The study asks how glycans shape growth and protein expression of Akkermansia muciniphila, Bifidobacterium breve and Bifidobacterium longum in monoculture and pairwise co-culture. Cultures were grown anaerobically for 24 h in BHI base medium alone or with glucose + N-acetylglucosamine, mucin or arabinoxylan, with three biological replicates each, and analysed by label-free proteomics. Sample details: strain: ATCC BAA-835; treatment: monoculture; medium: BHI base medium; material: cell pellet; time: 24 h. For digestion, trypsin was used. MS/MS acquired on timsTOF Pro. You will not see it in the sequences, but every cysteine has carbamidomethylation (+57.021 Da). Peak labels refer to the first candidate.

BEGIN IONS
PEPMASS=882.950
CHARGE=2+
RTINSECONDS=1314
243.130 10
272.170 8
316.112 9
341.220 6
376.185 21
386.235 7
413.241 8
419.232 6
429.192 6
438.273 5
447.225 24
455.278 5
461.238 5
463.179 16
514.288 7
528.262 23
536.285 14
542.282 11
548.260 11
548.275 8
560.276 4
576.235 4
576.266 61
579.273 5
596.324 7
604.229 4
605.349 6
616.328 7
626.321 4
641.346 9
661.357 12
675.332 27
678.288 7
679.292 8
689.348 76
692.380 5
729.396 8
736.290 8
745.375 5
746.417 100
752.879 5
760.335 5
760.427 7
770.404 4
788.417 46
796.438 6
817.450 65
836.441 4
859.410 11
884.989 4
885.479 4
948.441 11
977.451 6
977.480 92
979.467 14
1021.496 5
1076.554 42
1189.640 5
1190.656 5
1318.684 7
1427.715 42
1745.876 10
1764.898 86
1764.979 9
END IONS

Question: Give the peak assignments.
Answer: 272.170 y2 +PR, 536.285 y4 +TY, 746.417 y6 +PI, 817.450 y7 +A, 977.480 y8 +C, 1076.554 y9 +V, 1189.640 y10 +L, 1318.684 y11 +E, 752.879 y13++ +DA, 376.185 b3 +FLD, 447.225 b4 +A, 576.266 b5 +E, 689.348 b6 +L, 788.417 b7 +V, 948.441 b8 +C, 729.396 y6-NH3, 770.404 b7-H2O, 661.357 a6, 760.427 a7, 1764.898 precursor, 316.112 int(DAE), 413.241 int(AELV)

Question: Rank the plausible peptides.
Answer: FLDAELVCAPITYPR, probability 0.99

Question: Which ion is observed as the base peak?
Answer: m/z 746.417: y6, the last 6 residues (PITYPR), charge 1+.